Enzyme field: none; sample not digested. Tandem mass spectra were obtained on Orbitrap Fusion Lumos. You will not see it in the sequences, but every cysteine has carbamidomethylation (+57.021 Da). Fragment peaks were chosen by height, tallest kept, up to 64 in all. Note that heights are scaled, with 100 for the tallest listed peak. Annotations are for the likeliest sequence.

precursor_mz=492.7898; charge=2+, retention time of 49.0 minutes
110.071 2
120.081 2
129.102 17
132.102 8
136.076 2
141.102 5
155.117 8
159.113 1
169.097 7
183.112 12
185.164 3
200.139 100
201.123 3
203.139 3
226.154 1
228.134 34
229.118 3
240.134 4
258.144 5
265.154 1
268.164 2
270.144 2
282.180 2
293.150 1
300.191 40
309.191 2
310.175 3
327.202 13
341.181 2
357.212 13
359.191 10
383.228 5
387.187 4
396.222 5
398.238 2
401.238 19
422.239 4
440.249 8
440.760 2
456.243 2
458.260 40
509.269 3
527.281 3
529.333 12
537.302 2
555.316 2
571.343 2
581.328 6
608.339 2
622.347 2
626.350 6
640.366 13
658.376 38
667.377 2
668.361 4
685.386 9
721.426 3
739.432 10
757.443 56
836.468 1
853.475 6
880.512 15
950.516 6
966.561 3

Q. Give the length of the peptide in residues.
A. 9 residues long.

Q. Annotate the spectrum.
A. y1 +L 132.10 | y2 +A 203.14 | y3 +P 300.19 | y4 +T 401.24 | y5 +K 529.33 | y6 +E 658.38 | y7 +V 757.44 | b2 +NL 228.13 | b3 +V 327.20 | b4 +E 456.24 | b6 +KT 685.39 | b8 +PA 853.48 | y3-H2O 282.18 | y4-H2O 383.23 | y6-H2O 640.37 | y7-H2O 739.43 | b3-H2O 309.19 | b3-NH3 310.18 | b6-H2O 667.38 | b6-NH3 668.36 | a2 200.14 | int. PA-CO 141.10 | int. PA 169.10 | int. VE-CO 201.12 | int. VE 229.12 | int. EK-H2O 240.13 | int. EK 258.14 | int. TPA 270.14 | int. EKT-H2O 341.18 | int. VEK 357.21 | int. EKT 359.19 | int. KTPA 398.24 | int. VEKT 458.26

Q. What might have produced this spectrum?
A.
  NLVEKTPAL, 0.99

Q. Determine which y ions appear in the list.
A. y1, y2, y3, y4, y5, y6 and y7.

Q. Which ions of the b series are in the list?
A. b2, b3, b4, b6 and b8.

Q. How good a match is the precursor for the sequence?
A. The computed m/z is 492.7898; the error is therefore -0.1 ppm.

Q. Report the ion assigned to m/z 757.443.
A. The m/z 757.443 peak is y7, meaning the last 7 residues (VEKTPAL), charge 1+.